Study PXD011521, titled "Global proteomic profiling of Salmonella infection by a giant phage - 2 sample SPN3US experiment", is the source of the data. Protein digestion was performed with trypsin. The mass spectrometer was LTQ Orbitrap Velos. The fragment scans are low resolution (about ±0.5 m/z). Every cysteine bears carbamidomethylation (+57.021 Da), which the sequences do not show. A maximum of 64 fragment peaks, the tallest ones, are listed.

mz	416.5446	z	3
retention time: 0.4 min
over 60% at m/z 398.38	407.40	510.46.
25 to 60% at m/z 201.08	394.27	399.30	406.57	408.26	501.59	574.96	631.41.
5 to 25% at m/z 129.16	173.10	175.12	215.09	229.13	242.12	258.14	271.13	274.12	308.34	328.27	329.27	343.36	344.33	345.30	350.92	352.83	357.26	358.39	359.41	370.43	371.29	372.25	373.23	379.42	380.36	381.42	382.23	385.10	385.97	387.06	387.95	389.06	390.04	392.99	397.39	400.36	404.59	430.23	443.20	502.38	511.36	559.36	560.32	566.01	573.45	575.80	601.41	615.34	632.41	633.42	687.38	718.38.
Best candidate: VEQEFGKPGEK (95%)
Mods: none
Formula: C55H86N14O19
Calculated monoisotopic mass: 1246.6194 Da
Backbone bonds with an ion: 5 of 10
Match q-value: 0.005
Order not fixed by the main ion series: E4-F5, G6-K7, P8-K11
Labelled peaks:
201.08 → a2
229.13 → b2
329.27 → a3
357.26 → b3
358.39 → b3 13C
430.23 → y4
510.46 → y9++
566.01 → y10-H2O++
574.96 → y10++
633.42 → b5